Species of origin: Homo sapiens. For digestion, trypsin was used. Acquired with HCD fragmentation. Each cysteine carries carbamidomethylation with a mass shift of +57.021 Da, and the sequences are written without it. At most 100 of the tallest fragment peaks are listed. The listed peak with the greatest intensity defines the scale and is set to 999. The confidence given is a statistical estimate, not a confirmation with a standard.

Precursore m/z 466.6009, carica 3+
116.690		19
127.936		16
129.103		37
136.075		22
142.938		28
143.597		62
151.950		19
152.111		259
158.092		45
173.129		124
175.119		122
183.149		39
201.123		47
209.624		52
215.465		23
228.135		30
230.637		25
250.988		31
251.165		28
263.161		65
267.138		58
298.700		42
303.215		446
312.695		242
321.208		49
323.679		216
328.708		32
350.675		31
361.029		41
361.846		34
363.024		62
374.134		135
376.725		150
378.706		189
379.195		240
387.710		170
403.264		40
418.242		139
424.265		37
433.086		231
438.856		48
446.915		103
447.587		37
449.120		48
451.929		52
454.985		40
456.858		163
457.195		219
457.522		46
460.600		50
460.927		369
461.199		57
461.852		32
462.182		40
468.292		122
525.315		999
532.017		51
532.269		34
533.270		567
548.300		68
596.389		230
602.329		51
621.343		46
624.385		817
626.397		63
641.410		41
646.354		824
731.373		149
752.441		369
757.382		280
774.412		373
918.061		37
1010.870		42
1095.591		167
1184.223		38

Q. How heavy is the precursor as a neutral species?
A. (m/z − 1.00728) × 3 = 1396.781 Da.

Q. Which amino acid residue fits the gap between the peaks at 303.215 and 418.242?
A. The gap comes to 115.027. The residue that fits is aspartate (D), residue mass 115.027.

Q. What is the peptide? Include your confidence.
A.
1. RPTLGVQLDDKR (firm)

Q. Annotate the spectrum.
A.
- y2-NH3^2, 143.597
- y2^2, 152.111
- y1-NH3, 158.092
- y1, 175.119
- y3^2, 209.624
- VQ internal, 228.135
- b5^2, 263.161
- y4^2, 267.138
- y2, 303.215
- b6^2, 312.695
- y5^2, 323.679
- b7^2, 376.725
- y6-H2O^2, 378.706
- y6-NH3^2, 379.195
- y6^2, 387.710
- y3, 418.242
- b8-H2O^2, 424.265
- parent-H2O^3, 460.600
- parent-NH3^3, 460.927
- b4, 468.292
- b5, 525.315
- y4, 533.270
- b10^2, 548.300
- a6, 596.389
- y11^2, 621.343
- b6, 624.385
- y5, 646.354
- b7, 752.441
- y6-NH3, 757.382
- y6, 774.412
- b10, 1095.591

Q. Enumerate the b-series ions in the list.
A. b4, b5, b6, b7 and b10.

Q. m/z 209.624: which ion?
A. mz=209.624; ion=y3^2; description=the last 3 residues (DKR), charge 2+

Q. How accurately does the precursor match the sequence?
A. Error in ppm: +1.6 (calculated m/z 466.6002).